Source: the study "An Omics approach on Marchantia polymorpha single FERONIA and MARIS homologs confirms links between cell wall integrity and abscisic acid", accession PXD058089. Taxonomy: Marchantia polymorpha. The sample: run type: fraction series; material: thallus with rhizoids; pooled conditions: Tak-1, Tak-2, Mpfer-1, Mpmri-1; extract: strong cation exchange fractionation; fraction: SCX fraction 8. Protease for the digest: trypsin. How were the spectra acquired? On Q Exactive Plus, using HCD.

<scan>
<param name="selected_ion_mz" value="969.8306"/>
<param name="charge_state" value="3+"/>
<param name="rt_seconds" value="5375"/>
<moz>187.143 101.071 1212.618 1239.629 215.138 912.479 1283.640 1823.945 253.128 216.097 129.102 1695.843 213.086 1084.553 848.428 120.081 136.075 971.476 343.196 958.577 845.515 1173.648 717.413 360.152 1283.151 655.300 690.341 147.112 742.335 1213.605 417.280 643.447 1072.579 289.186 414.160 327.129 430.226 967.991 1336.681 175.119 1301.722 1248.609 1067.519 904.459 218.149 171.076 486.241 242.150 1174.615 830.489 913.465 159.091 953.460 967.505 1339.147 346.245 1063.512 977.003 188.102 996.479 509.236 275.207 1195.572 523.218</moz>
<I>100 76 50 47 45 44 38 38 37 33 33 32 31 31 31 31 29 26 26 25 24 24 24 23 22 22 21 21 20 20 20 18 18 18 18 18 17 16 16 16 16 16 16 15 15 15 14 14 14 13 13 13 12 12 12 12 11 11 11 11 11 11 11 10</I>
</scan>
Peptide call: TLQSPDNSIQPDFYTNQLSDLLAAKK 0.90
Calculated mass: 2906.4662 Da
Precursor mass error: +1.3 ppm
Cleavages seen: 12 of 25
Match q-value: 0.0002
Neutral mass: 2906.470 Da
Peak annotations: 101.071 -> imm. Q; 120.081 -> imm. F; 129.102 -> y1-H2O; 136.075 -> imm. Y; 147.112 -> y1; 187.143 -> a2; 215.138 -> b2; 275.207 -> y2; 327.129 -> internal-PDN; 343.196 -> b3; 346.245 -> y3; 360.152 -> internal-PDF; 414.160 -> internal-SPDN; 417.280 -> y4; 430.226 -> b4; 523.218 -> internal-PDFY; 643.447 -> y6; 655.300 -> internal-PDNSIQ; 845.515 -> y8; 912.479 -> y16++; 958.577 -> y9; 967.505 -> y17-H2O++; 967.991 -> y17-NH3++; 1239.629 -> y22++; 1283.151 -> y23++; 1301.722 -> y12; 1823.945 -> y16